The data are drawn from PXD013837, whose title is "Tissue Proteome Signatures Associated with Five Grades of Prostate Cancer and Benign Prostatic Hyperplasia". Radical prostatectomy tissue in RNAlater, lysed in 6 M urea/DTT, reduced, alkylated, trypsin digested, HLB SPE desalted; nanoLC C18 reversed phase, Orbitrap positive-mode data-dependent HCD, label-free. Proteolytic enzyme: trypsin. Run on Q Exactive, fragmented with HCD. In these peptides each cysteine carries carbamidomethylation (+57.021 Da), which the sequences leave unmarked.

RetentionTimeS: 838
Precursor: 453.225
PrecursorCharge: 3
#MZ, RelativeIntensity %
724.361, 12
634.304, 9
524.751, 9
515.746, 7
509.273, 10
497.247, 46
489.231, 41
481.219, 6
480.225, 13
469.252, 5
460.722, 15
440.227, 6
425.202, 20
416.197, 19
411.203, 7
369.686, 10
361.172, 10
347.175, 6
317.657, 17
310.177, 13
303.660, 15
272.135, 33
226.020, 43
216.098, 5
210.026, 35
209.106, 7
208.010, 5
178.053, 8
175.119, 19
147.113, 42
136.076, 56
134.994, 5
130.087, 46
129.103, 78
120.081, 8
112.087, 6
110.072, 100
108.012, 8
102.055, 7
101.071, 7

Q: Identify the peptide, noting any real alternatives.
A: RDPAGHSQAGAYK - 0.99

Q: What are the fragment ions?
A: imm H (110.072), y1-18 (129.103), imm Y (136.076), b5 (497.247), y1-17 (130.087), y1 (147.113), b10^2 (489.231), b2 (272.135), b8^2 (425.202), b8-18^2 (416.197), b6^2 (317.657), b9^2 (460.722), y2 (310.177), b5-17 (480.225), y7 (724.361), b7^2 (361.172), y5 (509.273), b6 (634.304), b11^2 (524.751), imm Q (101.071), b11-18^2 (515.746), b4 (440.227), imm R-17 (112.087), internal SQ (216.098), a5 (469.252)